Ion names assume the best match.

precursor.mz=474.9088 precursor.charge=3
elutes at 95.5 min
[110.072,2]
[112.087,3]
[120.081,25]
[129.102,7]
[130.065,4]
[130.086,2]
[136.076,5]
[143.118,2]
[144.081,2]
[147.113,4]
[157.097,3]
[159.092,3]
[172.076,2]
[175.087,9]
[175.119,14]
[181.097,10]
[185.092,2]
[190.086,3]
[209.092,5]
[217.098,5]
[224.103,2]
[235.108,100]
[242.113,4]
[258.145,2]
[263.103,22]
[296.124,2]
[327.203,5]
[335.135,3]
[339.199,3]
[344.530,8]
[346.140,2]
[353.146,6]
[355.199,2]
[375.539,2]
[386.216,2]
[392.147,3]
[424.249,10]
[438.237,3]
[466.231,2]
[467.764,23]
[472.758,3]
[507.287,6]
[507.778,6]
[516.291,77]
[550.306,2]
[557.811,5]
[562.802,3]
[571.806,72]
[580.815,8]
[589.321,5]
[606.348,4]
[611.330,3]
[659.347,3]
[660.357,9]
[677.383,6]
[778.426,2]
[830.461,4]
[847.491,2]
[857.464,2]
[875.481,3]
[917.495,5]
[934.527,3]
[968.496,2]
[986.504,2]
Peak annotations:
175.119	y1+ +R
606.348	y5+
677.383	y6+ +A
339.199	y6++
847.491	y8+ +GI
424.249	y8++
934.527	y9+ +S
467.764	y9++
516.291	y10++ +P
344.530	y10+++
580.815	y11++ +T[Formyl]
263.103	b2+ +DF
392.147	b3+ +T[Formyl]
589.321	y5-NH3+
660.357	y6-NH3+
830.461	y8-NH3+
917.495	y9-NH3+
507.287	y10-H2O++
507.778	y10-NH3++
571.806	y11-H2O++
235.108	a2+
157.097	int(PS-CO)
185.092	int(PS)
224.103	int(PSG-H2O)
242.113	int(PSG)
258.145	int(SGI)
355.199	int(PSGI)
112.087	imm(R-NH3)
120.081	imm(F)
Ranking:
#1 DFT[Formyl]PSGIAGAFRR: 0.90
PTMs: formylation on T3
Molecular formula: C63H95N19O19
Precursor mass error: -0.4 ppm
Explained intensity: 78%
Bond coverage: 7 of 12
Source protein: ATP synthase F(0) complex subunit f, mitochondrial (Atp5mf, P56135)
Organism: Mus musculus
Observed mass: 1421.705 Da
Residues the ladder does not order: D1-F2, G6-I7, G9-R12

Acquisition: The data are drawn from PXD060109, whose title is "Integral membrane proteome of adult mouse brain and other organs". Biological source: Mus musculus. The sample: genotype: wild type; material: heart; extract: integral membrane fraction (carbonate-extracted); time: adult. Proteolytic enzyme: trypsin.